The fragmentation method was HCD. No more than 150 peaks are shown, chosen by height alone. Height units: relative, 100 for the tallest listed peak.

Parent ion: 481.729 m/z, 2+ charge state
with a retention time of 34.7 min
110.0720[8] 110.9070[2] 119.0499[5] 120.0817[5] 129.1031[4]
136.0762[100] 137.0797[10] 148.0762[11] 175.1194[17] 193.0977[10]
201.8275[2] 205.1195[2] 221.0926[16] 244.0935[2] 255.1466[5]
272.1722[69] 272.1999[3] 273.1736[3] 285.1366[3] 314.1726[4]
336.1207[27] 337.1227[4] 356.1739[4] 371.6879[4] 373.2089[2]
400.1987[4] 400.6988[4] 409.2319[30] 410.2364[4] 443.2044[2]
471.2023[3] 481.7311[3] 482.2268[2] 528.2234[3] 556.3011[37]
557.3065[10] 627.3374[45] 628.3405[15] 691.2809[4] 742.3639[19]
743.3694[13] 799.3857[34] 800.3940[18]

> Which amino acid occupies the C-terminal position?
Arginine (R)

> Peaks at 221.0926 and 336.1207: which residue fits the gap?
Taking the difference yields 115.0281, in agreement with aspartate (D), residue mass 115.0269.

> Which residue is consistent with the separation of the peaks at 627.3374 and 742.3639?
Between the peaks lies a gap of 115.0265, matching aspartate (D), for which the residue mass is 115.0269.

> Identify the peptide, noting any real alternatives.
  YGDAFHPR | firm, 99%

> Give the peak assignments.
110.0720 (Imm-H), 120.0817 (Imm-F), 136.0762 (Imm-Y), 137.0797 (Imm-Y M+1), 175.1194 (y1), 193.0977 (a2), 221.0926 (b2), 244.0935 (int. GDA), 255.1466 (y2-NH3), 272.1722 (y2), 273.1736 (y2 M+1), 285.1366 (int. FH), 314.1726 (y5 2+), 336.1207 (b3), 337.1227 (b3 M+1), 356.1739 (int. AFH), 371.6879 (y6 2+), 400.1987 (y7 2+), 400.6988 (y7 2+ M+1), 409.2319 (y3), 410.2364 (y3 M+1), 471.2023 (int. DAFH), 481.7311 (p 2+), 556.3011 (y4), 557.3065 (y4 M+1), 627.3374 (y5), 628.3405 (y5 M+1), 691.2809 (b6), 742.3639 (y6), 743.3694 (y6 M+1), 799.3857 (y7), 800.3940 (y7 M+1)

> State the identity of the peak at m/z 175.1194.
The signal at m/z 175.1194 is annotated y1: the last residue (R), charge 1+.